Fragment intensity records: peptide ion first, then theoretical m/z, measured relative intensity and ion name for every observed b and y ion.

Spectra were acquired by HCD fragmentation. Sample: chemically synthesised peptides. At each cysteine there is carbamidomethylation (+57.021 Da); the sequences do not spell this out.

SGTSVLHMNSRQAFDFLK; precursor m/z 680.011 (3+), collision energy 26
1. 803.9116/100% <y13^2+>
2. 747.3695/89% <y12^2+>
3. 816.3834/44% <b15^2+>
4. 896.9618/44% <y15^2+>
5. 678.8401/33% <y11^2+>
6. 853.4458/33% <y14^2+>
7. 889.9176/33% <b16^2+>
8. 147.1128/22% <y1>
9. 407.2653/22% <y3>
10. 946.4596/22% <b17^2+>
11. 947.4857/22% <y16^2+>

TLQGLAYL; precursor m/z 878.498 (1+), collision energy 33
1. 400.2191/100% <b4>
2. 295.1652/54% <y2>
3. 343.1976/49% <b3>
4. 215.1390/43% <b2>
5. 513.3031/29% <b5>
6. 584.3402/22% <b6>
7. 664.3665/18% <y6>
8. 366.2024/11% <y3>
9. 747.4036/9% <b7>

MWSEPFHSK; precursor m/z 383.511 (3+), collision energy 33
1. 615.3250/100% <y5>
2. 371.2037/69% <y3>
3. 147.1128/43% <y1>
4. 308.1661/30% <y5^2+>
5. 234.1448/28% <y2>
6. 518.2722/26% <y4>
7. 831.3995/26% <y7>
8. 318.1271/7% <b2>
9. 744.3675/6% <y6>
10. 186.1055/4% <y3^2+>

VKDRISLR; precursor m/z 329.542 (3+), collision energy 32
1. 380.2272/100% <y6^2+>
2. 175.1190/77% <y1>
3. 444.2747/40% <y7^2+>
4. 322.7137/30% <y5^2+>
5. 488.3191/20% <y4>
6. 375.2350/14% <y3>
7. 288.2030/4% <y2>